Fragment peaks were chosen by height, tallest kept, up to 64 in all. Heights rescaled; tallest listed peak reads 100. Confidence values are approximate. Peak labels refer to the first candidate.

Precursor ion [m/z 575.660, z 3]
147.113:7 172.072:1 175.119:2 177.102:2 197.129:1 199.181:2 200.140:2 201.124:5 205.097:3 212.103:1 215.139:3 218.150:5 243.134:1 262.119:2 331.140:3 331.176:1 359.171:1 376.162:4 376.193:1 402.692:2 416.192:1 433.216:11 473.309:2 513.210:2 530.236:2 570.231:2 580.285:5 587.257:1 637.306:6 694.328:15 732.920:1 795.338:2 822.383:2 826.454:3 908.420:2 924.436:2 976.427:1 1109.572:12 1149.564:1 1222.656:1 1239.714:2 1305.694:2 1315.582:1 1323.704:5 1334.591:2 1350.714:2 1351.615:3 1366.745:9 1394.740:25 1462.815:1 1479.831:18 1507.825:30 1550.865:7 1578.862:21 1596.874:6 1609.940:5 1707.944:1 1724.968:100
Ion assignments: 147.113 -> y_1, 200.140 -> y_2-H2O, 201.124 -> a_2, 218.150 -> y_2, 826.454 -> b_7, 1109.572 -> b_10, 1222.656 -> b_11, 1239.714 -> y_12, 1305.694 -> b_12-H2O, 1323.704 -> b_12, 1366.745 -> a_13, 1394.740 -> b_13, 1479.831 -> y_14-NH3, 1507.825 -> b_14, 1550.865 -> a_15, 1578.862 -> b_15, 1609.940 -> y_15, 1724.968 -> p
Best candidate: DITRPSRPADLTALAK (prob. 99%)
Mods: none; Molecular formula: C74H129N23O24; Share of listed intensity explained: 71%; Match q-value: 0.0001; Organism: Mus musculus; Precursor neutral mass: 1723.958 Da

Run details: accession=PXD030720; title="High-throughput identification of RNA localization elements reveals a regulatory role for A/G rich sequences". Sample organism: Mus musculus. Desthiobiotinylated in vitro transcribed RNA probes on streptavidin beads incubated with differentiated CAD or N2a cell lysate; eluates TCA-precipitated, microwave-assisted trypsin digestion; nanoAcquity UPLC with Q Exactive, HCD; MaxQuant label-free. Experimental condition: material: RNA pull-down eluate from differentiated neuronal cell lysate; extract: desthiobiotinylated RNA affinity purification. The protease used was trypsin. The spectra were recorded on Q Exactive HF. Fragment m/z values are singly charged equivalents where a charge could be assigned, and as recorded otherwise.